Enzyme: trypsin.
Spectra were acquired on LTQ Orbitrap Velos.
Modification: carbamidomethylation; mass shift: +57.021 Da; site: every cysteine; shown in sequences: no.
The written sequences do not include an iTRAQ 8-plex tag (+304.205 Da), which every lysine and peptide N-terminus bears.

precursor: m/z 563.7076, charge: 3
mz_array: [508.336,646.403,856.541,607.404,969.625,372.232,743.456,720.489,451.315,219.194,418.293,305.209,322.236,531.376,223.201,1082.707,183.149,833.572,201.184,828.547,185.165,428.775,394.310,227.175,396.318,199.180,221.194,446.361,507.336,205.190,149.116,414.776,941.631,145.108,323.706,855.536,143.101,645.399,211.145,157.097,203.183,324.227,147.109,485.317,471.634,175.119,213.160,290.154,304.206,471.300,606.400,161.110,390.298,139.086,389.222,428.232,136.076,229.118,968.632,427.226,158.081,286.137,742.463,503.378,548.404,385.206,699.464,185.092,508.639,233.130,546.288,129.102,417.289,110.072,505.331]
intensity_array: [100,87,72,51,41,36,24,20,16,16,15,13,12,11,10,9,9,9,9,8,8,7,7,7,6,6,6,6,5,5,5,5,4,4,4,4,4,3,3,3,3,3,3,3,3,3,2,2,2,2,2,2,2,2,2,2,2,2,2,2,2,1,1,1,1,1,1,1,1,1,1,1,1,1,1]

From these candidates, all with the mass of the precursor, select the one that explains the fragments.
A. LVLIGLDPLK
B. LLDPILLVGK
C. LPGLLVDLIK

B fits best. The matched b and y ions number 2 for A, 14 for B and 2 for C.

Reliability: 0.99
Interpreted peaks: 129.102 -> int(VG-CO), 157.097 -> int(VG), 183.149 -> int(PI-CO), 185.165 -> int(LV-CO), 199.180 -> int(IL-CO), 211.145 -> int(PI), 213.160 -> int(LV), 227.175 -> int(IL), 229.118 -> int(LD), 304.206 -> y3++, 305.209 -> tag ion, 324.227 -> int(PIL), 390.298 -> a1, 417.289 -> y5++, 418.293 -> b1, 451.315 -> y1, 503.378 -> a2, 508.336 -> y2, 531.376 -> b2, 607.404 -> y3, 646.403 -> b3, 720.489 -> y4, 743.456 -> b4, 828.547 -> a5, 833.572 -> y5, 856.541 -> b5, 941.631 -> a6, 969.625 -> b6, 1082.707 -> b7